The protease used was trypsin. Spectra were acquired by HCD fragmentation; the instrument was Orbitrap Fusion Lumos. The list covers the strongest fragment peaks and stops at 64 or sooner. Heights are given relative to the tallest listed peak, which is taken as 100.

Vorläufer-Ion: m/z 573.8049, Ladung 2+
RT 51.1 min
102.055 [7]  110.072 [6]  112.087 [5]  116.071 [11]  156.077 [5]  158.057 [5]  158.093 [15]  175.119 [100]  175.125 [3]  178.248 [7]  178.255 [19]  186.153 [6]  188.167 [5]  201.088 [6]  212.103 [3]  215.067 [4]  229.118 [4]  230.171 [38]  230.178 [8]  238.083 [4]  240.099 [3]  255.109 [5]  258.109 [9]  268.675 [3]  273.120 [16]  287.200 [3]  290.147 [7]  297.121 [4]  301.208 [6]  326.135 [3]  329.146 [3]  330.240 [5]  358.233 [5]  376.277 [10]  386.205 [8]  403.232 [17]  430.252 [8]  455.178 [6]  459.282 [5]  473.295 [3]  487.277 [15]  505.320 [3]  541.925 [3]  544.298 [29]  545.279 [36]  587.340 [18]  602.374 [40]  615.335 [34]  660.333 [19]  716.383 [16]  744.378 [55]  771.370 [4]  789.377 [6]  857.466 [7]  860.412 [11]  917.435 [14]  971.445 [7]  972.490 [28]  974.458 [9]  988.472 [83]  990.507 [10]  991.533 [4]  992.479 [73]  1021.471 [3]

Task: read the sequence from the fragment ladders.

Charge 2+ and m/z 573.8049 put the neutral mass of the precursor at 1145.595 Da.

Series: y; read from: C-terminus; start: water plus a proton (19.018):
y1 175.119: +156.101 = R
y2 290.147: +115.028 = D
y3 403.232: +113.085 = L/I
y(n) 660.333: +257.101 = maybe A + W, or C(+57.02) + P, or E + Q; order not shown
y(n) 789.377: +129.044 = E
y(n) 860.412: +71.035 = A
MH+ - last y ion: 286.19 = G with the terminal +229.16

b-ion series, N-terminus onward, starting at 1.007 (a proton):
b(n) 358.233: +357.226 = maybe Q, or A + G, after taking off the terminal +229.16; order not shown
b(n) 487.277: +129.044 = E
b(n) 544.298: +57.021 = G
b(n) 615.335: +71.037 = A
b(n) 744.378: +129.043 = tentatively E
b(n) 857.466: +113.088 = L/I
b(n) 972.490: +115.024 = D
Final b -> MH+ less water: 156.10 = R

Reading, N- to C-terminus: (tmt)-GAEGA<129.043>LDR (unresolved stretches are given as masses). L is written for L/I.

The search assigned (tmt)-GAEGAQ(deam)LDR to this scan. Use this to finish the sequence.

The gap of 129.043 is Q(deam), calculated 129.043.
Whole peptide: calculated 1145.588 Da, measured 1145.595.

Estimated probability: 99%
Identified fragments:
102.055	immonium E
112.087	immonium R-17
158.093	y1-17
175.119	y1
201.088	internal AE
229.118	internal LD
230.171	intact tag
240.099	internal AEG-18
258.109	internal AEG
273.120	y2-17
290.147	y2
329.146	internal AEGA
330.240	a2
358.233	b2
386.205	y3-17
403.232	y3
459.282	a3
487.277	b3
544.298	b4
587.340	a5
615.335	b5
660.333	y6
716.383	a6
744.378	b6
771.370	y7-18
789.377	y7
857.466	b7
860.412	y8
972.490	b8